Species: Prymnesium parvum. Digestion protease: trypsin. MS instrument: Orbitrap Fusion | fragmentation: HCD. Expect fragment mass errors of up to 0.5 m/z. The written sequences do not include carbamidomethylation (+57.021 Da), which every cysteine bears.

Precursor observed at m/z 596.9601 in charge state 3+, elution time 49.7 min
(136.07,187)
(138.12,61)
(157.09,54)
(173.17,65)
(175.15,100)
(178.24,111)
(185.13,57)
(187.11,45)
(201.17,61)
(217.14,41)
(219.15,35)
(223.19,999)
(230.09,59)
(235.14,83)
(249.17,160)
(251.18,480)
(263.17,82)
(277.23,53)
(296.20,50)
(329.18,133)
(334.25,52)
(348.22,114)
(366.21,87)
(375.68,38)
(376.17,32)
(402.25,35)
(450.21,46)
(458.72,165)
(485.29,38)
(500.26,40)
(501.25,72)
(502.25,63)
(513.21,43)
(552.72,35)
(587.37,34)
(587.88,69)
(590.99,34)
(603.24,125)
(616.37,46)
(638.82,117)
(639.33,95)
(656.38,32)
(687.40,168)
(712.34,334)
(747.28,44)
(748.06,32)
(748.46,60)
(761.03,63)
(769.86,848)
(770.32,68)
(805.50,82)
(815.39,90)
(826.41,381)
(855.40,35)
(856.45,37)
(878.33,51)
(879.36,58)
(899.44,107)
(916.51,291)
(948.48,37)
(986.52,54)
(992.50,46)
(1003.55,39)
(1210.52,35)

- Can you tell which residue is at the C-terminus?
  That is arginine (R).

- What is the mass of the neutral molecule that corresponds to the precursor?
  1787.858 Da, from (m/z − 1.00728) × 3.

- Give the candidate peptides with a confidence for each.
  HIDFATTSPYGGGRPGR - confident

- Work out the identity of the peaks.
  a2 (223.19), y15^2 (769.86), b2 (251.18), y16^2 (826.41), y14^2 (712.34), y9 (916.51), imm Y (136.07), y9^2 (458.72), y3 (329.18), y12^2 (603.24), y13^2 (638.82), b3-H2O (348.22), y9-NH3 (899.44), y1 (175.15), b3 (366.21), y1-H2O (157.09), y10-NH3 (986.52), b4 (513.21), y10 (1003.55), y4 (485.29), b8-H2O (855.40), y11^2 (552.72), y7 (656.38)

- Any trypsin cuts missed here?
  Missed sites: 0.

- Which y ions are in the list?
  y1, y3, y4, y7, y9, y10, y11, y12, y13, y14, y15 and y16.

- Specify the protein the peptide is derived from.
  40S ribosomal protein S9 (AB1Y20_003902, A0AB34J926), residues 157 to 173.

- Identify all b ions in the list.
  b2, b3 and b4.